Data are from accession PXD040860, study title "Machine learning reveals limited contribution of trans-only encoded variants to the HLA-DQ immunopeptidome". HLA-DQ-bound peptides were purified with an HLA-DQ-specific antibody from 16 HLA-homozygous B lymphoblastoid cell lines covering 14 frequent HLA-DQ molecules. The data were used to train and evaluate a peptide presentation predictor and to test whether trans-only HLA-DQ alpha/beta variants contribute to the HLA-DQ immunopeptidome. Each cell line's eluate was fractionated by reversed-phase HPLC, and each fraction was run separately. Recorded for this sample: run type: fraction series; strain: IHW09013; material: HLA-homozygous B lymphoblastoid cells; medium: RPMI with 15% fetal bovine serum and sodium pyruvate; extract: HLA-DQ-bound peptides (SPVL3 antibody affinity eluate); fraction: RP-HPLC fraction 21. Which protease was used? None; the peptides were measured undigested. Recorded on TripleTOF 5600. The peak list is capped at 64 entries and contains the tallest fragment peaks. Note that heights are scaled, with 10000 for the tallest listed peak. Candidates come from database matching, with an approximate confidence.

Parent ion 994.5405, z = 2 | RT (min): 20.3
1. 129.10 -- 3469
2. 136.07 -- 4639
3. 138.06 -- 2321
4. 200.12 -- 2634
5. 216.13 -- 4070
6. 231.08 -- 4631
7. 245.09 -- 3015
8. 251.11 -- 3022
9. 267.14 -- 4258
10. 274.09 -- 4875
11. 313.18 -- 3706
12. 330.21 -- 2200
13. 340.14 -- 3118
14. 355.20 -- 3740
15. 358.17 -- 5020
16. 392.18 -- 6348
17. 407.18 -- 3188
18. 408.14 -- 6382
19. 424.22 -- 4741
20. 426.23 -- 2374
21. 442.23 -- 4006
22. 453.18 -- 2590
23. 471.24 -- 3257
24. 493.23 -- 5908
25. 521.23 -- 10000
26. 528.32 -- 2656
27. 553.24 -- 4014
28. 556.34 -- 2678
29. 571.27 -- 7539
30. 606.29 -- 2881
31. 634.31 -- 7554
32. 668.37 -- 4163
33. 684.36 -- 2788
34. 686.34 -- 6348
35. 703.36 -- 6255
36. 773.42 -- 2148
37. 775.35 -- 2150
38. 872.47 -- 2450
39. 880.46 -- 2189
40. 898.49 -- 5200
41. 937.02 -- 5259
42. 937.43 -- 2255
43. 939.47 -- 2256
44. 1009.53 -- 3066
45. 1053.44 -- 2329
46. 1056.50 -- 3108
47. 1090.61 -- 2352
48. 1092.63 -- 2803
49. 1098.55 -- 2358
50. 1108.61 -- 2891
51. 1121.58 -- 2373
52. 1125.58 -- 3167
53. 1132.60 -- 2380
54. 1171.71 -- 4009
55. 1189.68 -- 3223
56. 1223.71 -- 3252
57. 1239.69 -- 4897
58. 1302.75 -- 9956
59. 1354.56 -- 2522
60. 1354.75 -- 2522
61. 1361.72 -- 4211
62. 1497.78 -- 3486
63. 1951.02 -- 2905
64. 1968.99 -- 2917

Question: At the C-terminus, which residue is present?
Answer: Proline (P)

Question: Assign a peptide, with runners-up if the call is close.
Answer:
1. IYDEILQSKVLPSKEEP	0.99

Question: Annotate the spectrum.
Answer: 136.07 = imm(Y), 358.17 = internal-DEI, 392.18 = b3, 442.23 = internal-PSKE, 471.24 = internal-DEIL, 493.23 = a4, 521.23 = b4, 571.27 = y5-H2O, 634.31 = b5, 686.34 = y6, 872.47 = b15++, 880.46 = y8-H2O, 898.49 = y8, 937.02 = b16++, 1009.53 = y9-NH3, 1090.61 = b9, 1189.68 = b10, 1223.71 = y11-H2O, 1302.75 = b11, 1354.75 = y12

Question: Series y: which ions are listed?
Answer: y6, y8 and y12.